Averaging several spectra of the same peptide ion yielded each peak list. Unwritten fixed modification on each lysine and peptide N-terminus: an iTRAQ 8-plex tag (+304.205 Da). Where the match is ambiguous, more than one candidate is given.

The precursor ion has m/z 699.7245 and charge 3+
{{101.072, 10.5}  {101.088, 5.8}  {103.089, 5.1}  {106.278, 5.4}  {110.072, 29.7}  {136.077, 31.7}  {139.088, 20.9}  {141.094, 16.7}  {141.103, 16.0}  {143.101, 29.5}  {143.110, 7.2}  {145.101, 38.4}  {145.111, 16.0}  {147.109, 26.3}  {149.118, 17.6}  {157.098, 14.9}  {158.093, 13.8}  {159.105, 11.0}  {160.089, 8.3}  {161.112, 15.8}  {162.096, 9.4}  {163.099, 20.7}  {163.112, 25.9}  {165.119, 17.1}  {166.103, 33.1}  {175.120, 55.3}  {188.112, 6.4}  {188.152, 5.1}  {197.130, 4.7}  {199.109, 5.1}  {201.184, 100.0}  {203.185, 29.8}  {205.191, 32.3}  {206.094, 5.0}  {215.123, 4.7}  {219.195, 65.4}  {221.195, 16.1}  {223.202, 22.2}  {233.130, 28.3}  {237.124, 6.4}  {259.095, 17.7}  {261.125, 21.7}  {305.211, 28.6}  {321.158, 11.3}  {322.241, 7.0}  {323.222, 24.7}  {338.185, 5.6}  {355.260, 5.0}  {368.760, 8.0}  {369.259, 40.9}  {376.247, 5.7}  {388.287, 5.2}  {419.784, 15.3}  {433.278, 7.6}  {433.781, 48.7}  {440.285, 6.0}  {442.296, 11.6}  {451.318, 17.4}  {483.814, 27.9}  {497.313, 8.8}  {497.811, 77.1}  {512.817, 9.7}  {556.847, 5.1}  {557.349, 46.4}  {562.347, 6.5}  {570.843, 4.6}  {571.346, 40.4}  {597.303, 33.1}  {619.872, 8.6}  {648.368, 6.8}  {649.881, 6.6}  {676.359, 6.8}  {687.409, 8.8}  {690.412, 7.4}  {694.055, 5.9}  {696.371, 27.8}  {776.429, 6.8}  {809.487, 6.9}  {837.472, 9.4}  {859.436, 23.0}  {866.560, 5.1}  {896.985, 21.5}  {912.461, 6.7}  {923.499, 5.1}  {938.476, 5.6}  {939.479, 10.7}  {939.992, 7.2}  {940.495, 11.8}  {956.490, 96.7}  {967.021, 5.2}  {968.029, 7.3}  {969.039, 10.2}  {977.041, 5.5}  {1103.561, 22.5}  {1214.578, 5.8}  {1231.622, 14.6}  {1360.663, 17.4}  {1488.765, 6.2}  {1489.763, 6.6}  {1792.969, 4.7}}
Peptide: KEQFPYVGTTYR
Estimated probability: 0.99
Modified residues: only the fixed ones
Chemical formula: C83[13C]14H149N23[15N]2O26
Calculated mass: 2096.1516 Da
Matched intensity: 36%
Backbone bonds with an ion: 9 of 11
Protein match: Formate dehydrogenase, nitrate-inducible, major subunit (fdnG, P24183)
Protein positions: 885-896
Fragment assignments: 101.072 is immonium Q, 136.077 is immonium Y, 158.093 is y1-NH3, 175.120 is y1, 305.211 is cleaved tag, 321.158 is y2-NH3, 338.185 is y2, 369.259 is b1++, 433.781 is b2++, 497.811 is b3++, 562.347 is b4-H2O++, 571.346 is b4++, 597.303 is y5, 619.872 is b5++, 694.055 is precursor-NH3+++, 696.371 is y6, 859.436 is y7, 866.560 is b2, 938.476 is y8-H2O, 956.490 is y8, 1103.561 is y9, 1214.578 is y10-NH3, 1231.622 is y10, 1360.663 is y11

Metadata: Source species: Escherichia coli. Which fragmentation method? HCD.